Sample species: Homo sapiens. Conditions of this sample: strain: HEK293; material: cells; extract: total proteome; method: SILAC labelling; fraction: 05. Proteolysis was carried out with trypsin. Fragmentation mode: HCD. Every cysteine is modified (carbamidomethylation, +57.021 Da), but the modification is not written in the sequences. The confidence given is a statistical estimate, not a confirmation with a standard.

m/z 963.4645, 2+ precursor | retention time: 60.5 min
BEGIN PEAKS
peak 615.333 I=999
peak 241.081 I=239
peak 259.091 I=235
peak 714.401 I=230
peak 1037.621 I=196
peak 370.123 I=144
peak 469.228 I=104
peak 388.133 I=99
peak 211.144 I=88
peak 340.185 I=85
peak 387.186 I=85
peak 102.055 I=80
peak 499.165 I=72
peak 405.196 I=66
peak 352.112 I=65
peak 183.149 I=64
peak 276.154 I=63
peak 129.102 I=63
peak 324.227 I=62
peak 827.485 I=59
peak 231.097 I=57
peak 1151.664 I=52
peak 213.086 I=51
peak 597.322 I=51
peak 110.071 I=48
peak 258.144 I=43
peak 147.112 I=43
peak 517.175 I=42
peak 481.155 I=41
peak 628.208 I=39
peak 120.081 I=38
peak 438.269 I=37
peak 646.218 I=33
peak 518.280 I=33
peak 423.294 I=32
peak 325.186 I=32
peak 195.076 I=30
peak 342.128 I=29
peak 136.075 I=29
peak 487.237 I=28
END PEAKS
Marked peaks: 102.055: a1, 129.102: y1-H2O, 147.112: y1, 183.149: int. PL-CO, 211.144: int. PL, 231.097: a2, 241.081: b2-H2O, 258.144: y2-H2O, 259.091: b2, 276.154: y2, 324.227: int. PLL, 325.186: int. NPL, 340.185: int. PLE, 370.123: b3-H2O, 387.186: y3-H2O, 388.133: b3, 405.196: y3, 423.294: int. PLLV, 438.269: int. NPLL, 469.228: int. PLEE, 499.165: b4-H2O, 517.175: b4, 518.280: y4, 597.322: y5-H2O, 615.333: y5, 628.208: b5-H2O, 646.218: b5, 714.401: y6, 827.485: y7, 1037.621: y9, 1151.664: y10
Suggested sequence: EEEEEENPLLVPLEEK, confident, 99%
Modifications: none
Molecular formula: C83H132N18O34
Monoisotopic mass: 1924.9153 Da
Share of listed intensity explained: 91%
Observed mass: 1924.914 Da